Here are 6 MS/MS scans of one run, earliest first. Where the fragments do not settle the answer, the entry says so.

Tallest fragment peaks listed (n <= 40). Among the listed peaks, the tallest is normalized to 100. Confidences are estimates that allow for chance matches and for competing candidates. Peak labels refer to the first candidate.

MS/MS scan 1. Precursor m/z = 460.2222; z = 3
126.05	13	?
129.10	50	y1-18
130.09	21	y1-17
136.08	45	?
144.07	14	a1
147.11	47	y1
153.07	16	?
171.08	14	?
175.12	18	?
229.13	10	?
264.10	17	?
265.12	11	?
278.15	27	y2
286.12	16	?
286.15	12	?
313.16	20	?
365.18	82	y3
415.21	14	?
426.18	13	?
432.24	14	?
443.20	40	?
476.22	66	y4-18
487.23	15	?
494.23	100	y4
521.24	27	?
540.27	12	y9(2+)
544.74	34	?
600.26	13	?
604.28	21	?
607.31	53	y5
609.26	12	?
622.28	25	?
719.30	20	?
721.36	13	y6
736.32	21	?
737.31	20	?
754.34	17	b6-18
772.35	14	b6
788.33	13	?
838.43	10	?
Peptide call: [Acetyl]-EQKETNIESMK
Estimated probability: 0.60
Not ruled out: another sequence or form (confidence 0.40)

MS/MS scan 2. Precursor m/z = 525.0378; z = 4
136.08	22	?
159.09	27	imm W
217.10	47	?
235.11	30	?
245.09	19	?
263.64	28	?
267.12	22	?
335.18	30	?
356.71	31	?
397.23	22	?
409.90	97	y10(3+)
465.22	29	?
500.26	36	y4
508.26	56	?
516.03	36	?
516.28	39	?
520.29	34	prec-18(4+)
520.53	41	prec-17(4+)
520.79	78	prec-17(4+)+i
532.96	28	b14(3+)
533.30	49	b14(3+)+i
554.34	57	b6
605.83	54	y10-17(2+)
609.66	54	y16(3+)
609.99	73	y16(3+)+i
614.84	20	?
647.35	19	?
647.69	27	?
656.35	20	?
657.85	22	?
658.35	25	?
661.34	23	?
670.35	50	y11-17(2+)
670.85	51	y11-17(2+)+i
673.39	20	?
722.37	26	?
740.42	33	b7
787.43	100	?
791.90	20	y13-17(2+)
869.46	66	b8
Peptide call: LRGGLGWESSLRQRPMPR picked at isotope +1
Estimated probability: 0.45
Not ruled out: another sequence or form (confidence 0.55)

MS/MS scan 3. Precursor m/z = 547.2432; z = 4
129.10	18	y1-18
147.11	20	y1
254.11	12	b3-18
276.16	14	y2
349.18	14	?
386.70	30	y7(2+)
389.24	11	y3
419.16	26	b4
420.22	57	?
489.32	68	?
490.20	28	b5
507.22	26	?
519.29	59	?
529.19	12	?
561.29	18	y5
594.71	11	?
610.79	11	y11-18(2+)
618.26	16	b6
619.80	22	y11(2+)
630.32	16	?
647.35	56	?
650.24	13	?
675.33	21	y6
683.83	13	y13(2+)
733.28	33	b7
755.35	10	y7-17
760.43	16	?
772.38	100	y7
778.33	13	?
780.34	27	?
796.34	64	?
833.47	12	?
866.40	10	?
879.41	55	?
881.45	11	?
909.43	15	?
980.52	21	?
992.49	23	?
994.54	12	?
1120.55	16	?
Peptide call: SPSM[Oxidation]AQDSGASELLPNGDLEK, carrying an aluminium ion in place of three protons (+23.958 Da) at an undetermined site
Estimated probability: 0.90

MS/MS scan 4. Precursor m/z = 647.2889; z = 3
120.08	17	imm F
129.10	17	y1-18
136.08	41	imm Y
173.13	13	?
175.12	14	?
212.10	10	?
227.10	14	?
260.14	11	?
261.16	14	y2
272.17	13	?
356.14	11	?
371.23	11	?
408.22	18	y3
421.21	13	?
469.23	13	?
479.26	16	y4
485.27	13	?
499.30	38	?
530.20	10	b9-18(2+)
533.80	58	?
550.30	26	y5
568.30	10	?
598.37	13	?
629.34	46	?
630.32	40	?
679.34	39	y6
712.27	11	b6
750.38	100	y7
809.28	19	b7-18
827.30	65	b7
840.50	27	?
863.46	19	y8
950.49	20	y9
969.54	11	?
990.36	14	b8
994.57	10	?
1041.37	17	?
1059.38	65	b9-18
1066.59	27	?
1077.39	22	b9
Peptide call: [Delta:H(2)C(2)]-HM[Oxidation]NADTDYSIAEAAFNK
Estimated probability: 0.50
Not ruled out: another sequence or form (confidence 0.50)

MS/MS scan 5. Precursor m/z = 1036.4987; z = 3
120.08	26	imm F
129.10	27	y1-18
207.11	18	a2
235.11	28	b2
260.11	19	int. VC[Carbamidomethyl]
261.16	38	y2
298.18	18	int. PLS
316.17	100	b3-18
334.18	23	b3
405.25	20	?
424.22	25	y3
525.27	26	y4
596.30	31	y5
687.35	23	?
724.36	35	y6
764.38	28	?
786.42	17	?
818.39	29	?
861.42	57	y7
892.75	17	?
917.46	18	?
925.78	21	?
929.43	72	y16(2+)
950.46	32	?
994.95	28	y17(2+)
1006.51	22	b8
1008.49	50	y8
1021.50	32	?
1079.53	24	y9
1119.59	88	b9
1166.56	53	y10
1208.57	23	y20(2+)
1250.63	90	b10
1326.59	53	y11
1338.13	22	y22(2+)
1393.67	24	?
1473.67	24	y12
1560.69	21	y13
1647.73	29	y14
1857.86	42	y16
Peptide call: FSVVC[Carbamidomethyl]VEK[Carbamidomethyl]LMPLSSFC[Carbamidomethyl]SAFHQATYNK
Estimated probability: 0.55
Not ruled out: FSVVC[Carbamidomethyl]VE[Carbamidomethyl]KLMPLSSFC[Carbamidomethyl]SAFHQATYNK (confidence 0.20); another sequence or form (confidence 0.25)
The site of the modification is ambiguous.

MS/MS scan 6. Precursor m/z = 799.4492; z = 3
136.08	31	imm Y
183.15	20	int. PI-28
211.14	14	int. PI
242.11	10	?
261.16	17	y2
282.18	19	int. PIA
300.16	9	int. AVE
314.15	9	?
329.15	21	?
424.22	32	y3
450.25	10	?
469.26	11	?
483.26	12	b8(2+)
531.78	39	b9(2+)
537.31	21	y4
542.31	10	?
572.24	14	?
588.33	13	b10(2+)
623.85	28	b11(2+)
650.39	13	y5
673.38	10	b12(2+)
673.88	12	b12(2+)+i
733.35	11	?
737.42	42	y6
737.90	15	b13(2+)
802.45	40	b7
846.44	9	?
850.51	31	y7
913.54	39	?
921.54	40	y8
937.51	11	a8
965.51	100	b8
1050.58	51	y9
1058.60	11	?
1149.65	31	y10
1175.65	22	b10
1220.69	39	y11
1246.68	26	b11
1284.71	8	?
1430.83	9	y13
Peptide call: [Acetyl]-YNGKLIAYPIAVEALSLIYNK picked at isotope +1
Estimated probability: 0.98
Matched intensity: 82%

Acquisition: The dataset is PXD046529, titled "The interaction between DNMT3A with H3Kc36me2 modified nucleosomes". Source species: Homo sapiens. Cross-linking mass spectrometry of recombinant DNMT3A1 (residues 1-427) bound to H3Kc36me2-modified nucleosomes, to map the interfaces between the methyltransferase and the nucleosome. All runs come from one cross-linked complex and are repeat injections or replicates, with no condition groups. The protease here was trypsin. The instrument in this experiment was Orbitrap Fusion Lumos.